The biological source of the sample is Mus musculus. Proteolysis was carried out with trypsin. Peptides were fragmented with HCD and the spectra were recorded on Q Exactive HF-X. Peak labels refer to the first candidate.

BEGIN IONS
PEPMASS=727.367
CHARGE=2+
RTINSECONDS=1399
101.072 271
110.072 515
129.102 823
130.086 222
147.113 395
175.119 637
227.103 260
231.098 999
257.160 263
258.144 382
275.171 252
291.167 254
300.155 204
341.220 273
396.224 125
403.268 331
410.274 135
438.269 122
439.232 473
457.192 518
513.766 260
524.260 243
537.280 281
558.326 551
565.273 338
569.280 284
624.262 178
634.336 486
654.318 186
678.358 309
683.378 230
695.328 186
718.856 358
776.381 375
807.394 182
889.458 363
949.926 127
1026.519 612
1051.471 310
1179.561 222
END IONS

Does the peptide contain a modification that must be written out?
No, none to report.

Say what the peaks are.
- y1-H2O, 129.102
- y8, 1026.519
- imm H, 110.072
- y10++, 634.336
- y1, 147.113
- y2-NH3, 258.144
- y6, 776.381
- y7, 889.458
- prec-NH3++, 718.856
- b5, 565.273
- y3, 403.268
- b9, 1051.471
- b6, 678.358
- y9-NH3++, 569.280
- a5, 537.280
- imm Q, 101.072
- y2-H2O, 257.160
- y8++, 513.766
- y2, 275.171
- y1-NH3, 130.086
- b10, 1179.561
- b3, 300.155
- b11++, 654.318
- b7, 807.394

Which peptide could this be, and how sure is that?
ADIQHLEEDKQK
Reliability: near certain

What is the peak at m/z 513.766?
m/z 513.766 = y8++; the last 8 residues (HLEEDKQK), charge 2+.